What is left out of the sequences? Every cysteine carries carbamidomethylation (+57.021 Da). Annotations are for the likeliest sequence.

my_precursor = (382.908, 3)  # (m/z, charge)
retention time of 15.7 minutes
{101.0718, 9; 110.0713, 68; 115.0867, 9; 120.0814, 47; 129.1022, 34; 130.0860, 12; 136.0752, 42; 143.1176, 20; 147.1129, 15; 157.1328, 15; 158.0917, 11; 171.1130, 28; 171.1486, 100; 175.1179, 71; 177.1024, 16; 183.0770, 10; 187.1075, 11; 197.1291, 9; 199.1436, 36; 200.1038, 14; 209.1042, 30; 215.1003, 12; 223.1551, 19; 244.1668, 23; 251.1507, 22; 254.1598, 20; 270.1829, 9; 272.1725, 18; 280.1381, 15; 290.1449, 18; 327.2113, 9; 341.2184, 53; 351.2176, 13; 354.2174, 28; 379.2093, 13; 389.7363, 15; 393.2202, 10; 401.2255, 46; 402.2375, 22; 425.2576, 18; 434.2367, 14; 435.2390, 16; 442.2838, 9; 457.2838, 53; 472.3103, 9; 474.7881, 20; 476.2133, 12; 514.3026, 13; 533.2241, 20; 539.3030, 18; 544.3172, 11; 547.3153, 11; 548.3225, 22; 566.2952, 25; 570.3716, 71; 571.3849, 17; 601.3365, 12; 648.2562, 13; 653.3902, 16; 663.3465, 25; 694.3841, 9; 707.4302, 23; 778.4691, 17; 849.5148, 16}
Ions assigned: 147.1129 = y1 +K, 244.1668 = y2 +P, 457.2838 = y4 +GR, 570.3716 = y5 +L, 707.4302 = y6 +H, 354.2174 = y6++, 778.4691 = y7 +A, 389.7363 = y7++, 849.5148 = y8 +A, 425.2576 = y8++, 474.7881 = y9++ +V, 199.1436 = b2 +VV, 129.1022 = y1-H2O, 130.0860 = y1-NH3, 171.1486 = a2, 270.1829 = internal VVA, 280.1381 = internal AAH, 327.2113 = internal LGR, 341.2184 = internal VVAA, 379.2093 = internal VAAH, 110.0713 = imm. H
Putative peptide: VVVAAHLGRPK (near certain)
Modified residues: none | Matched intensity: 44% | Protein: Phosphoglycerate kinase (pgk, P9WID1) | Residues: 58-68 | Organism: Mycobacterium tuberculosis | Order not fixed by the main ion series: G8-R9

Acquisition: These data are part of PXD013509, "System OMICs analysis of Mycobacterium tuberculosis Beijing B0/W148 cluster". The sample comes from Mycobacterium tuberculosis. Peptides were produced with trypsin as the protease. Spectra from Q Exactive.